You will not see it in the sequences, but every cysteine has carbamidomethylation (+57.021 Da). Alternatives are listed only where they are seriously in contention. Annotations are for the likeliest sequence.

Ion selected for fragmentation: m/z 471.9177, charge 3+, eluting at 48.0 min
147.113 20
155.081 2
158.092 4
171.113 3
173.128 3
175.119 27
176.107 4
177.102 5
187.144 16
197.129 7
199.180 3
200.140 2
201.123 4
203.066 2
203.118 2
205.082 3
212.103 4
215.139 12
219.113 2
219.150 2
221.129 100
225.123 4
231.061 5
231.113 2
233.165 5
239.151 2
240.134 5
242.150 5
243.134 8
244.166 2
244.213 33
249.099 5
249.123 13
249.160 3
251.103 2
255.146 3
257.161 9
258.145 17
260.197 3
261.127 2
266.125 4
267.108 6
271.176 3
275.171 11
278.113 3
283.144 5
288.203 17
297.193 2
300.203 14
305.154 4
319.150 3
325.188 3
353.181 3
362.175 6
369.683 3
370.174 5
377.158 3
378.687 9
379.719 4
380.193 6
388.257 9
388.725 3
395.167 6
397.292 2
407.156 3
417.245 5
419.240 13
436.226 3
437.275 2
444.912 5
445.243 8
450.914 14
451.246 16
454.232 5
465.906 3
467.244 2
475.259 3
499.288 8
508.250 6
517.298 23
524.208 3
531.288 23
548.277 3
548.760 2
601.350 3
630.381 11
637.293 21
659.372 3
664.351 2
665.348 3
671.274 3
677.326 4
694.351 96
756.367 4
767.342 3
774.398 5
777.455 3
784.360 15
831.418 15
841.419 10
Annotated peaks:
m/z 147.11: y1
m/z 275.17: y2
m/z 388.26: y3
m/z 517.30: y4
m/z 630.38: y5
m/z 777.46: y6
m/z 243.13: b2
m/z 380.19: b3
m/z 508.25: b4
m/z 637.29: b5
m/z 319.15: b5²⁺
m/z 784.36: b6
m/z 257.16: y2-H2O
m/z 258.15: y2-NH3
m/z 499.29: y4-H2O
m/z 225.12: b2-H2O
m/z 767.34: b6-NH3
m/z 215.14: a2
m/z 756.37: a6
m/z 377.16: int EHQ-H2O
m/z 395.17: int EHQ
m/z 524.21: int EHQE
Potential peptides:
* LEHQEFIEIQK: very high
Mods: none
Calculated mass: 1412.7300 Da
Error: +0.9 ppm
Bond coverage: 9 of 10
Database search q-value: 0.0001
Source protein: Calponin-homology (CH) domain-containing protein (EHI_154330, C4M596)

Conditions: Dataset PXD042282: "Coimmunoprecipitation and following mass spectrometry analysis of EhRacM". Sample from Entamoeba histolytica HM-1:IMSS. Proteins were subjected to digestion with trypsin. The mass spectrometer was Orbitrap Fusion Lumos.